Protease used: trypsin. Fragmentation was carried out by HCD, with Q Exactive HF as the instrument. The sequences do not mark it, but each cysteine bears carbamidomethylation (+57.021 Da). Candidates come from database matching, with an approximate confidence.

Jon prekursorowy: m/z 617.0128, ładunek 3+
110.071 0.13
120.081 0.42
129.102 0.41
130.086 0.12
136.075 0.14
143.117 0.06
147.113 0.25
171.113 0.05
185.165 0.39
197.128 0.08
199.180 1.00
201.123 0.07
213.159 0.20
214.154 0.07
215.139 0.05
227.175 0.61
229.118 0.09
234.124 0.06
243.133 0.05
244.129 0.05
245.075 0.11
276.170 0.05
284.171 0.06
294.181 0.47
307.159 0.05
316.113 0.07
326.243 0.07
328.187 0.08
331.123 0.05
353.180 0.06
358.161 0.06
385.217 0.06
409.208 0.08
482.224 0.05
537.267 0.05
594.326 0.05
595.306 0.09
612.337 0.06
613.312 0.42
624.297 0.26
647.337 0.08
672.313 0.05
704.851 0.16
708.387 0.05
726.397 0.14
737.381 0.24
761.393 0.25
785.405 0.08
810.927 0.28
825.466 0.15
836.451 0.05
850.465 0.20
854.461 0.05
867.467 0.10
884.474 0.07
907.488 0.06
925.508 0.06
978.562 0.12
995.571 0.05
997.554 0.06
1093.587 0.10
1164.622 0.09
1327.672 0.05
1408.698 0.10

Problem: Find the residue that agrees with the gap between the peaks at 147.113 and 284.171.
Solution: The peaks are 137.058 apart, matching histidine (H) with residue mass 137.059.

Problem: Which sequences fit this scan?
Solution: QIQELIEAVVLPMTHK - high

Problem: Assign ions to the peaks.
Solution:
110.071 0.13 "imm H"
120.081 0.42 "?"
129.102 0.41 "y1-H2O"
130.086 0.12 "y1-NH3"
136.075 0.14 "?"
143.117 0.06 "?"
147.113 0.25 "y1"
171.113 0.05 "?"
185.165 0.39 "?"
197.128 0.08 "?"
199.180 1.00 "?"
201.123 0.07 "?"
213.159 0.20 "?"
214.154 0.07 "a2"
215.139 0.05 "?"
227.175 0.61 "?"
229.118 0.09 "?"
234.124 0.06 "?"
243.133 0.05 "?"
244.129 0.05 "?"
245.075 0.11 "?"
276.170 0.05 "?"
284.171 0.06 "y2"
294.181 0.47 "?"
307.159 0.05 "y5²⁺"
316.113 0.07 "?"
326.243 0.07 "?"
328.187 0.08 "?"
331.123 0.05 "?"
353.180 0.06 "b3-NH3"
358.161 0.06 "?"
385.217 0.06 "y3"
409.208 0.08 "?"
482.224 0.05 "b4-NH3"
537.267 0.05 "?"
594.326 0.05 "b5-H2O"
595.306 0.09 "b5-NH3"
612.337 0.06 "b5"
613.312 0.42 "y5"
624.297 0.26 "?"
647.337 0.08 "?"
672.313 0.05 "?"
704.851 0.16 "?"
708.387 0.05 "b6-NH3"
726.397 0.14 "y6"
737.381 0.24 "?"
761.393 0.25 "?"
785.405 0.08 "?"
810.927 0.28 "?"
825.466 0.15 "y7"
836.451 0.05 "b7-H2O"
850.465 0.20 "?"
854.461 0.05 "b7"
867.467 0.10 "?"
884.474 0.07 "?"
907.488 0.06 "b8-H2O"
925.508 0.06 "b8"
978.562 0.12 "?"
995.571 0.05 "y9"
997.554 0.06 "?"
1093.587 0.10 "?"
1164.622 0.09 "?"
1327.672 0.05 "?"
1408.698 0.10 "?"

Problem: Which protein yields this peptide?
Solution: F-box only protein 11 (GEV33_013555, A0A8J6H8J4), residues 181 to 196.

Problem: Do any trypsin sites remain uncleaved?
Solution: Zero missed sites.

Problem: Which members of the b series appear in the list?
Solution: b5, b7 and b8.

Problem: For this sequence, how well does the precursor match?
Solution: m/z (calc) = 617.0132; error = -0.7 ppm.